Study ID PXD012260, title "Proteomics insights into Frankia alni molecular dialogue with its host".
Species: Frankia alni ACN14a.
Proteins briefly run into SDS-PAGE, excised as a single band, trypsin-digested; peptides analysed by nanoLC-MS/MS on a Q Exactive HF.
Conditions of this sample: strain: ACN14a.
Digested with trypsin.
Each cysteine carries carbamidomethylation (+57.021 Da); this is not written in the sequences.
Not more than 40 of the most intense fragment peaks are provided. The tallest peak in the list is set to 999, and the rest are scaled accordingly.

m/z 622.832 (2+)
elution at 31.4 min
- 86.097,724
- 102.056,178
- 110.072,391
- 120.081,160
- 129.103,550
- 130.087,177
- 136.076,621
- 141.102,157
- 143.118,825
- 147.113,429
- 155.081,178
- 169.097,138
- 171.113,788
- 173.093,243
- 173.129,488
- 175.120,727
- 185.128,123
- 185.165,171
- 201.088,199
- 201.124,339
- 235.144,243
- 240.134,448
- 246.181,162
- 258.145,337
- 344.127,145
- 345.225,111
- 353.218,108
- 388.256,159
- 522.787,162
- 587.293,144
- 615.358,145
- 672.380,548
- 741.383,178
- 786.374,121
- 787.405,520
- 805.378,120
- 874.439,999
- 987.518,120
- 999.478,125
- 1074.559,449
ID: AVSLSDGGGGVAVR
Estimated confidence: near certain
Elemental formula: C51H89N17O19
Explained intensity: 59%
Bonds covered: 8 of 13
Protein: Phospholipid/glycerol acyltransferase domain-containing protein (FRAAL0743, Q0RSP4)
Residues: 330-343
Organism: Frankia alni
Peak annotations:
- 86.097: immonium L/I
- 143.118: a2
- 171.113: b2
- 173.129: int. SL-CO
- 175.120: y1
- 201.124: int. SL
- 240.134: b3-H2O
- 258.145: b3
- 345.225: y3
- 353.218: b4-H2O
- 615.358: y7
- 672.380: y8
- 787.405: y9
- 874.439: y10
- 987.518: y11
- 1074.559: y12